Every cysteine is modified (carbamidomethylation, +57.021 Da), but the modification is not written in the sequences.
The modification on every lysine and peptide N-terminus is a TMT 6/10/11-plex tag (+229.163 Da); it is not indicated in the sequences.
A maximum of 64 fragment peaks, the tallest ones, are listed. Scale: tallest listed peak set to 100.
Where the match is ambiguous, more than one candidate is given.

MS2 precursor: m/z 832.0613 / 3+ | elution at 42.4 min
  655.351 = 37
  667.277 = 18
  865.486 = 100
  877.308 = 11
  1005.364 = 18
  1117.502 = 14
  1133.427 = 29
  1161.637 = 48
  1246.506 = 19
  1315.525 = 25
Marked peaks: y7+ 655.35, y9+ +PL 865.49, y13+ 1161.64, b4+ 877.31, b5+ +Q 1005.36, b6+ +Q 1133.43, b7+ +I 1246.51, b8-H2O+ 1315.53
What it could be:
1. DCEY(+79.97)QQISPGAAPLPASPGAR - good
Formula: C101[13C]4H166N28[15N]O37PS; Monoisotopic mass: 2493.1562 Da; Mass error: +2.3 ppm; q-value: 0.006; Source protein: Palmitoyltransferase ZDHHC18 (ZDHHC18, Q9NUE0); Neutral mass: 2493.162 Da; Order not shown by the fragments: D1-Y4, P9-A12, P13-L14, P15-R21

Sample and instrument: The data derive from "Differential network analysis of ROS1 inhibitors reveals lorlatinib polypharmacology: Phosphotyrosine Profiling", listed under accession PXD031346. The sample material stems from Homo sapiens. The study compares four ROS1 tyrosine kinase inhibitors in a ROS1-fusion-positive lung cancer cell line to explain why lorlatinib is more potent in cells. Cells were treated for 3 h with 100 nM of each inhibitor or DMSO, and phosphotyrosine peptides from all conditions were multiplexed with TMT 11-plex labels for quantitative phosphoproteomics and differential network analysis. Sample conditions: strain: CUTO28; material: cells; health: ROS1-fusion-positive lung cancer; extract: phosphotyrosine peptides (immunoaffinity and IMAC enrichment); multiplexed conditions: four ROS1 inhibitors (including lorlatinib) and vehicle (DMSO), plus DMSO calibrator channel. Protease: trypsin. Which instrument? Q Exactive.